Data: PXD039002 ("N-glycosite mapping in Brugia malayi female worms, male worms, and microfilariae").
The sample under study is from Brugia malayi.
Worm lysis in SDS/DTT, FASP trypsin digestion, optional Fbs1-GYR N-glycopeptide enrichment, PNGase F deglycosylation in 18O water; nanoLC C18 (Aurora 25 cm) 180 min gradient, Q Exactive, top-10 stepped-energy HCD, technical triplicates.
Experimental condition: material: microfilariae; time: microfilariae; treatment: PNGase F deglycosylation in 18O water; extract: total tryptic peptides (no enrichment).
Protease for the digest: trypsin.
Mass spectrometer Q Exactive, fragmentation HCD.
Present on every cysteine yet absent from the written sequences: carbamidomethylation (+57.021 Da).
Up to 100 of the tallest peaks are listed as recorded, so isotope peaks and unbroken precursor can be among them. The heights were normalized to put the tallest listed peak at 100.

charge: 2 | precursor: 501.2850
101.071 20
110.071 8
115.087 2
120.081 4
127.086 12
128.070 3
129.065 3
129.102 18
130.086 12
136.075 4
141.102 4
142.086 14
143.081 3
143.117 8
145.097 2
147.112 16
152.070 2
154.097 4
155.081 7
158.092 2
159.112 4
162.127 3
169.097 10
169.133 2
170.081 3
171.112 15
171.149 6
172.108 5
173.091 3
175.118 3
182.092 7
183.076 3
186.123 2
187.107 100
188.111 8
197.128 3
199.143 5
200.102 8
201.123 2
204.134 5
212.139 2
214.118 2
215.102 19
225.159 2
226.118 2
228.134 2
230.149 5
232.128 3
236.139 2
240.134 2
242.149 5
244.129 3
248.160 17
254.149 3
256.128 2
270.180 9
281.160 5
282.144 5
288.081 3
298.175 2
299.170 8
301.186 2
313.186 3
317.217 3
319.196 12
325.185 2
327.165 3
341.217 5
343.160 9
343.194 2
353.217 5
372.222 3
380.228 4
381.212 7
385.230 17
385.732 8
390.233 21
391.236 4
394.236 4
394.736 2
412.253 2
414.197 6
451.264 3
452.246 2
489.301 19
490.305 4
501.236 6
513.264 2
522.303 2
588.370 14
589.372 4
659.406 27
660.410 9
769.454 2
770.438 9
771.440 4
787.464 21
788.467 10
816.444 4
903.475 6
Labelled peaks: 147.11: y1 +K, 248.16: y2 +T, 319.20: y3 +A, 390.23: y4 +A, 489.30: y5 +V, 588.37: y6 +V, 659.41: y7 +A, 787.46: y8 +Q, 394.24: y8^2, 215.10: b2 +DV, 343.16: b3 +Q, 414.20: b4 +A, 513.26: b5 +V, 129.10: y1-18, 130.09: y1-17, 230.15: y2-18, 301.19: y3-18, 372.22: y4-18, 769.45: y8-18, 770.44: y8-17, 385.23: y8-18^2, 187.11: a2, 115.09: int. AA-28, 143.08: int. AA, 143.12: int. AV-28, 145.10: int. AT-28, 155.08: int. AT-18, 171.11: int. AV, 171.15: int. VV-28, 172.11: int. QA-28, 173.09: int. AT, 199.14: int. VV, 200.10: int. QA, 226.12: int. AAT-18, 228.13: int. VQ, 242.15: int. VAA, 244.13: int. AAT, 270.18: int. AVV, 299.17: int. VQA, 341.22: int. AVVA, 343.19: int. VAAT, 101.07: imm. Q, 188.11: a2 isotope, 385.73: y8-18^2 isotope, 391.24: y4 isotope, 394.74: y8^2 isotope, 490.31: y5 isotope, 589.37: y6 isotope, 660.41: y7 isotope, 771.44: y8-17 isotope, 788.47: y8 isotope
Ranking:
1. DVQAVVAATK - 99%
Modifications: none; Precursor mass error: +0.1 ppm; Intensity explained: 74%; Cleavages seen: 8 of 9; From protein: Superoxide dismutase (Bm13778, A0A0K0IYY8); Position in protein: 77-86; Species: Brugia malayi; Measured neutral mass: 1000.555 Da; Order not fixed by the main ion series: D1-V2